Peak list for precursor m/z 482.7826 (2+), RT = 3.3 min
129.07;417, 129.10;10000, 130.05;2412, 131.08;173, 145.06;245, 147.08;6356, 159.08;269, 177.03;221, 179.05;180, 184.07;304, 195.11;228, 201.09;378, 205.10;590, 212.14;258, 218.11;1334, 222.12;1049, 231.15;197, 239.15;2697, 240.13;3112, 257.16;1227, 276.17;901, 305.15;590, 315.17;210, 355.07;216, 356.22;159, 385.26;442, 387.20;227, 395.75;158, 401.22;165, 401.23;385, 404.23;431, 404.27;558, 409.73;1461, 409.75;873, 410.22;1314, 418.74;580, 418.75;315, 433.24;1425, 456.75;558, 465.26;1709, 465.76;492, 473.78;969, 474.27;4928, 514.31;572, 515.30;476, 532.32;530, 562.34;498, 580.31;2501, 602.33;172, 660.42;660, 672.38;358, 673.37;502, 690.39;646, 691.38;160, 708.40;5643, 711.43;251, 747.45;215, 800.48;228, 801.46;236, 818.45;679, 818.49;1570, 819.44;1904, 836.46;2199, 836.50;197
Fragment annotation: y1-H2O 129.07, y1-NH3 130.05, SA-CO internal 131.08, y1 147.08, SA internal 159.08, y2-NH3 201.09, y2 218.11, b2-H2O 239.15, b2-NH3 240.13, b2 257.16, KF internal 276.17, y3 305.15, b3 385.26, b7-NH3 2+ 401.23, QKF internal 404.23, KFK internal 404.27, y7-H2O 2+ 409.73, b7 2+ 409.75, y7-NH3 2+ 410.22, y7 2+ 418.74, y4 433.24, prec-H2O 2+ 473.78, prec-NH3 2+ 474.27, b4-H2O 514.31, b4-NH3 515.30, b4 532.32, y5 580.31, b5 660.42, y6-H2O 690.39, y6-NH3 691.38, y6 708.40, b6 747.45, b7-H2O 800.48, b7-NH3 801.46, y7-H2O 818.45, b7 818.49, y7-NH3 819.44, y7 836.46
Putative peptide: KQKFKSAQ [very strong]
Mods: none
Molecular formula: C43H73N13O12
Calculated mass: 963.5502 Da
Cleavages seen: 7 of 7
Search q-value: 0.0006
Protein: Betaine--homocysteine S-methyltransferase 1 (Bhmt, O35490)
Organism: Mus musculus

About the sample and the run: Species of origin: Mus musculus. These peptides were analyzed without prior protease digestion. Fragmented using HCD.